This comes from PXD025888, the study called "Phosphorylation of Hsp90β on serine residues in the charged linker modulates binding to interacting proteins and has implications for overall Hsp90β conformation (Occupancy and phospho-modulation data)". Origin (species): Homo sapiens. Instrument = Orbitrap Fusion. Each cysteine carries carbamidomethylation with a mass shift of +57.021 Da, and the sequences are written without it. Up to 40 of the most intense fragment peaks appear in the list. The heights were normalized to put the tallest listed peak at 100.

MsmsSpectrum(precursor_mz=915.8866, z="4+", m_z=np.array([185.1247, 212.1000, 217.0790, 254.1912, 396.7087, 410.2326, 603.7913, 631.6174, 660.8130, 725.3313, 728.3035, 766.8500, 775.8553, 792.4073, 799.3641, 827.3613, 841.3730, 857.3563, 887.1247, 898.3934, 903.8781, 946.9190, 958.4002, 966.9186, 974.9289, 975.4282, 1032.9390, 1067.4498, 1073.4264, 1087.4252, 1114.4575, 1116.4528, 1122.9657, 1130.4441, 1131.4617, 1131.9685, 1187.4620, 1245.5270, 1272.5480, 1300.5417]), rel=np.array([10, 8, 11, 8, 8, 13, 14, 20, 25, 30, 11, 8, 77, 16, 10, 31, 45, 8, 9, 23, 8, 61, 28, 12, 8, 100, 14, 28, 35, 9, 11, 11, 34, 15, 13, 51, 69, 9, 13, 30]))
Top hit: TDEDR(+10)TVMDGGLES(ph)DGPNMTENGLEDESR(+10)PQR(+10)
P(correct): 0.99
Mods: a heavy SILAC label on R5, phosphorylation on S14, a heavy SILAC label on R29 and a heavy SILAC label on R32
Monoisotopic mass: 3659.5131 Da
Intensity explained: 90%
Backbone bonds with an ion: 22 of 31
From protein: RNA-binding protein FXR2 (FXR2, P51116)
Position in protein: 553-584
Peak assignments: 185.1247 -> y1, 212.1000 -> int(PN), 217.0790 -> b2, 396.7087 -> y6²⁺, 410.2326 -> y3, 603.7913 -> y10²⁺, 631.6174 -> y16³⁺, 660.8130 -> y11²⁺, 725.3313 -> y12²⁺, 728.3035 -> b6, 766.8500 -> y13-H2O²⁺, 775.8553 -> y13²⁺, 792.4073 -> y6, 799.3641 -> a7, 827.3613 -> b7, 841.3730 -> y14²⁺, 898.3934 -> y15²⁺, 946.9190 -> y16²⁺, 958.4002 -> b8, 966.9186 -> y17-NH3²⁺, 975.4282 -> y17²⁺, 1032.9390 -> y18²⁺, 1067.4498 -> y28³⁺, 1073.4264 -> b9, 1116.4528 -> y19²⁺, 1130.4441 -> b10, 1131.4617 -> b10 13C, 1131.9685 -> y20-H3PO4²⁺, 1187.4620 -> b11, 1245.5270 -> y23-H3PO4²⁺, 1272.5480 -> a12, 1300.5417 -> b12